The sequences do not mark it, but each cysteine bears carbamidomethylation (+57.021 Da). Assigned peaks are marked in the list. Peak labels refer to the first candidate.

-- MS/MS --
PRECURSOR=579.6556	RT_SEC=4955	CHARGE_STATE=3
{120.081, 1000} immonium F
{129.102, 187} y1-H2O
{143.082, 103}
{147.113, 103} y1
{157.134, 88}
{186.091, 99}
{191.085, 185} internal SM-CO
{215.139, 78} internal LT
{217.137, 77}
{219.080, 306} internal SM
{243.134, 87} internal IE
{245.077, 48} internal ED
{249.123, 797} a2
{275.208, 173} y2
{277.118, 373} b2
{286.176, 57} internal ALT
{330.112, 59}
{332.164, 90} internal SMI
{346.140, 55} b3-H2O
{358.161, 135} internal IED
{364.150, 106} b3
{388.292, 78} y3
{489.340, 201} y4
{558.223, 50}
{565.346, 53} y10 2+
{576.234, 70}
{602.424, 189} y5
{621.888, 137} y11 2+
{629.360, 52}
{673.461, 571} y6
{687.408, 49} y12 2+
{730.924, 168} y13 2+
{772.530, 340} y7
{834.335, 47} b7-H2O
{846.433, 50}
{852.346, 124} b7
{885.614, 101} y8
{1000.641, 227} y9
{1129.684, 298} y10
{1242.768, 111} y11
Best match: FESMIEDLVALTIKK - firm
Intensity explained: 91% | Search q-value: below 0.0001 | Source protein: Chaperone protein DnaK (dnaK, A0AA86AMD5) | Residues: 299-313 | Organism: Sulfurospirillum multivorans | Measured neutral mass: 1735.945 Da | Order taken from the database: F1-E2

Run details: The study covers Sulfurospirillum multivorans and Sulfurospirillum cavolei NBRC 109482. Cells lysed by bead mill; crude extract run briefly into SDS gel, band excised, reduced, alkylated, trypsin digested, ZipTip desalted; nano-LC C18 90 min gradient, Orbitrap Fusion DDA with HCD. Proteolytic enzyme: trypsin. The fragmentation method was HCD, and the measurements were made on Orbitrap Fusion.